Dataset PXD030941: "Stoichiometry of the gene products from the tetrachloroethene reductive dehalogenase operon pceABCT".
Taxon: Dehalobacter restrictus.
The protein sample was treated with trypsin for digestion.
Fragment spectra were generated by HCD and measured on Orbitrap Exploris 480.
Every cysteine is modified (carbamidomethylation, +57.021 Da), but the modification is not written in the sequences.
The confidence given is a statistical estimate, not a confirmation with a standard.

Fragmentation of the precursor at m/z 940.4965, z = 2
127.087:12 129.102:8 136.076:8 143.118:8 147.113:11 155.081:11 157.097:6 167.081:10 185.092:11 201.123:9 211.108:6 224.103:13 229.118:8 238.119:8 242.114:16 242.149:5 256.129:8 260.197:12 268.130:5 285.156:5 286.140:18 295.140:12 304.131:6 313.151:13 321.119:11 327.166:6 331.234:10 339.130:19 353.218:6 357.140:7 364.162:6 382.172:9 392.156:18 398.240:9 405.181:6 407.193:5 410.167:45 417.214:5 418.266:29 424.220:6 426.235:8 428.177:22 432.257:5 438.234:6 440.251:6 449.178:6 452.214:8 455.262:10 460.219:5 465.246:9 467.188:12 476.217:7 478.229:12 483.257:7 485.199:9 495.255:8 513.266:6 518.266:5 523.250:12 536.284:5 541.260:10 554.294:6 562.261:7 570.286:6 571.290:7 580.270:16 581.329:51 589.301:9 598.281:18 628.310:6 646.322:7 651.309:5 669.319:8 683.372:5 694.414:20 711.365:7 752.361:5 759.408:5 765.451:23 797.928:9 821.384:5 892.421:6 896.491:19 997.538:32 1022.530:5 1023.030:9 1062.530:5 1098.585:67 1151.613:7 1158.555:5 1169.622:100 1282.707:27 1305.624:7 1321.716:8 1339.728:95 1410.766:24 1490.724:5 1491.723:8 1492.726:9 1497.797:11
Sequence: IDGPSAGLATTMAIYSALK (confidence 0.99)
Modifications: none
Formula: C83H138N20O27S
Theoretical neutral mass: 1878.9761 Da
Error: +1.2 ppm
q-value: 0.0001
Organism: Dehalobacter restrictus
Order not fixed by the main ion series: I1-D2
Explained peaks: 127.087 is int. GP-CO, 129.102 is y1-H2O, 136.076 is Imm-Y, 147.113 is y1, 155.081 is int. GP, 157.097 is int. PS-CO, 167.081 is int. PS-H2O, 185.092 is int. PS, 201.123 is a2, 211.108 is b2-H2O, 224.103 is int. GPS-H2O, 229.118 is b2, 238.119 is int. PSA-H2O, 242.114 is int. GPS, 242.149 is int. AGL, 256.129 is int. PSA, 260.197 is y2, 268.130 is b3-H2O, 286.140 is b3, 304.131 is int. TMA, 313.151 is int. GPSA, 331.234 is y3, 357.140 is int. DGPS, 405.181 is int. ATTM, 417.214 is int. TMAI, 418.266 is y4, 426.235 is int. PSAGL, 452.214 is b5-H2O, 513.266 is a6, 523.250 is b6-H2O, 541.260 is b6, 570.286 is a7, 580.270 is b7-H2O, 581.329 is y5, 598.281 is b7, 683.372 is a8, 694.414 is y6, 711.365 is b8, 765.451 is y7, 797.928 is y16++, 896.491 is y8, 997.538 is y9, 1098.585 is y10, 1151.613 is y11-H2O, 1169.622 is y11, 1282.707 is y12, 1321.716 is y13-H2O, 1339.728 is y13, 1410.766 is y14, 1497.797 is y15